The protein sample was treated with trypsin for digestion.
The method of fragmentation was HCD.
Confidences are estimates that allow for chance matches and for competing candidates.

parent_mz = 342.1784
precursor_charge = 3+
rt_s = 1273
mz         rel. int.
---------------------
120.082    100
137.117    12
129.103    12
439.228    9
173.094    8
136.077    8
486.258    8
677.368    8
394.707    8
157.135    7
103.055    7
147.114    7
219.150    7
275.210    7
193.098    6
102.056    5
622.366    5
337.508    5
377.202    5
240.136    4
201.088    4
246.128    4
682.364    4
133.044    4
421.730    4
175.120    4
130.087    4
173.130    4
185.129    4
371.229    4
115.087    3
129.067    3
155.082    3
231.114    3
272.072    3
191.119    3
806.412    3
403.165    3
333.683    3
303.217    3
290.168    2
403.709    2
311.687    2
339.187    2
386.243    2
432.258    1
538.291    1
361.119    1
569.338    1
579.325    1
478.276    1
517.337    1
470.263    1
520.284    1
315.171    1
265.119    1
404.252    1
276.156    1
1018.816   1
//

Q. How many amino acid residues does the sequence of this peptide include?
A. Number of residues: 8.

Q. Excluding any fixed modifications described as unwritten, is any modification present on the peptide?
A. Yes, as follows: carbamidomethylation on C4.

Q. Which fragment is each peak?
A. 102.056: imm. E | 120.082: imm. F | 129.103: y1-H2O | 130.087: y1-NH3 | 133.044: imm. C(cam) | 147.114: y1 | 173.094: AE-CO internal | 191.119: a2 | 201.088: AE internal | 275.210: y2 | 339.187: y5 2+ | 361.119: AEC[Carbamidomethyl] internal | 371.229: LEK internal | 386.243: y3-H2O | 394.707: y6-H2O 2+ | 403.165: EC[Carbamidomethyl]L internal | 403.709: y6 2+ | 404.252: y3 | 439.228: y7 2+ | 517.337: y4 | 677.368: y5 | 806.412: y6

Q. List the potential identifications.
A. FAEC[Carbamidomethyl]LEKK [very high, 99%]

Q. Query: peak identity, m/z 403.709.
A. m/z 403.709: y6 2+, the last 6 residues (ECLEKK), charge 2+.

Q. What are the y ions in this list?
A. y1, y2, y3, y4, y5, y6 and y7.

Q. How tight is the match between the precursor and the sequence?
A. Referenced to the computed m/z of 342.1759, the error is +7.3 ppm.